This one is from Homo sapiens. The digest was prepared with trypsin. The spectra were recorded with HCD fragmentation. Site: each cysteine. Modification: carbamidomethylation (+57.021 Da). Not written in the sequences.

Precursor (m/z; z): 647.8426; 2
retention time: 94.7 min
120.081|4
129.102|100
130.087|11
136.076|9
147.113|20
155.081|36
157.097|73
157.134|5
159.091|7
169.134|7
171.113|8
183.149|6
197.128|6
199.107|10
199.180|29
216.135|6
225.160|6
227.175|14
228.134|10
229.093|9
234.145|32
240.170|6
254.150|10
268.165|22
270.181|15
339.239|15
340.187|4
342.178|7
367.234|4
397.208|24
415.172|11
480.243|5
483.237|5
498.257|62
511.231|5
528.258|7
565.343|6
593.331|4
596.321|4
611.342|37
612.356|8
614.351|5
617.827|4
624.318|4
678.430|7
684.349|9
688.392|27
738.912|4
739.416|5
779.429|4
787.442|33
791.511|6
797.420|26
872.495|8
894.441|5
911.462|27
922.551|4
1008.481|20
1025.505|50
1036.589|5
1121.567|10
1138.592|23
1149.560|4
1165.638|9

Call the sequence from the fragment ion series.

Precursor (2+) at m/z 647.8426: neutral mass 1293.671 Da.

y fragments, read from the C-terminus, starting with one water and one proton (19.018):
y1 147.113: +128.095 = K
y2 234.145: +87.032 = S
y3 397.208: +163.063 = Y
y5 611.342: +214.134 = a gap that could be L/I + T
y7 911.462: +300.120 = a gap that could be H + Y, or N + W
y8 1025.505: +114.043 = N
y9 1138.592: +113.087 = L/I
Gap between the last y ion and the whole peptide (MH+): 156.09 = a gap that could be R, or G + V

b-ion ladder, read starting at the N-terminus, from a single proton (1.007):
b? 157.097: +156.090 = a gap that could be R, or G + V
b? 270.181: +113.084 = L/I
b? 684.349: +414.168 = an unresolved gap

From these steps alone: <156.090>LN<300.120><214.134>YSK. Leu and Ile weigh the same, so both are written L.

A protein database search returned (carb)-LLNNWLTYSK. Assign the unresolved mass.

- (carb)-L: calculated 156.090, observed 156.090
- NW: calculated 300.122, observed 300.120
- LT: calculated 214.132, observed 214.134
Total: 1293.672 Da calculated, 1293.671 Da from the precursor.

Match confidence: near certain
Matched peaks: a1 129.102 | b1 157.097 | y8 1025.505 | y5 611.342 | y2 234.145 | y7 911.462 | y3 397.208 | y9 1138.592 | y8-NH3 1008.481 | y1 147.113 | b2 270.181 | y1-NH3 130.087 | int. NNW 415.172 | int. LN 228.134 | y9-NH3 1121.567 | Imm-Y 136.076 | int. NN 229.093 | b5 684.349 | Imm-W 159.091 | int. LNNW 528.258 | int. LNN 342.178 | y2-H2O 216.135 | y7-NH3 894.441 | y4-H2O 480.243 | y5-H2O 593.331